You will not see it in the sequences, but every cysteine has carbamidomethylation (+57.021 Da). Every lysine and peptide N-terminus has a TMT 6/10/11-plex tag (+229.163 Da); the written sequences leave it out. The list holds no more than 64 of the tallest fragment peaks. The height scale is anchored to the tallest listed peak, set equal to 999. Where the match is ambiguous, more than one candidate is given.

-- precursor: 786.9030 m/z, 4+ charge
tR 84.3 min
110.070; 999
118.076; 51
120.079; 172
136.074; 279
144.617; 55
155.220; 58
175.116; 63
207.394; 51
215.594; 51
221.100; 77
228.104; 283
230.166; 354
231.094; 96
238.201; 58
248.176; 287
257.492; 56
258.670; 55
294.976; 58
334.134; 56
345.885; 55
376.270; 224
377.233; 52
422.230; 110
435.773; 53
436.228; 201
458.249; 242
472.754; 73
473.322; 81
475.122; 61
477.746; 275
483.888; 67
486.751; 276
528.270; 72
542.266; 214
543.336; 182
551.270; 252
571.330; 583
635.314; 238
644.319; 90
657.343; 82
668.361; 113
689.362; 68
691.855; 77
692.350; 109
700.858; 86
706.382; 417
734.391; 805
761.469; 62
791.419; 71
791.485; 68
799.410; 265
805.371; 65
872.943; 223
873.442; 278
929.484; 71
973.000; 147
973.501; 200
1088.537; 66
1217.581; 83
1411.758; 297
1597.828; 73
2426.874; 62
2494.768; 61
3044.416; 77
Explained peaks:
* 376.27 = y1+ +K
* 1411.76 = y9+
* 706.38 = y9++
* 1597.83 = y11+ +GE
* 799.41 = y11++
* 872.94 = y12++ +F
* 929.48 = y13++ +L
* 973.00 = y14++ +S
* 458.25 = b3+ +GGN
* 571.33 = b4+ +L
* 734.39 = b5+ +Y
* 436.23 = b6++ +H
* 486.75 = b7++ +T
* 551.27 = b8++ +E
* 644.32 = b10++ +VS
* 700.86 = b11++ +L
* 791.49 = y4-NH3+
* 477.75 = b7-H2O++
* 542.27 = b8-H2O++
* 635.31 = b10-H2O++
* 691.86 = b11-H2O++
* 692.35 = b11-NH3++
* 543.34 = a4+
* 231.09 = internal TE
* 334.13 = internal FGE
* 110.07 = imm H
* 120.08 = imm F
* 136.07 = imm Y
* 230.17 = intact tag
* 873.44 = y12++ 13C
* 973.50 = y14++ 13C
Hits:
1. GGNLYHTEVSLFGEPTEFEYLRK 99%
Mods: only the fixed ones; Calculated mass: 3143.6333 Da; Precursor error: -16.0 ppm; Intensity explained: 75%; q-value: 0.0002; Protein's organism: Mus musculus

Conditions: The sample comes from Mus musculus. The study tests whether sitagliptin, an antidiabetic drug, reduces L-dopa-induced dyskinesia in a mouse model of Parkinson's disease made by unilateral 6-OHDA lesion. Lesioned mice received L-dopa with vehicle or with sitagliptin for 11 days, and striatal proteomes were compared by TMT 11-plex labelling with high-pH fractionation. Proteolytic enzyme: trypsin. The measurements used Orbitrap Exploris 240 as the mass spectrometer and HCD for fragmentation.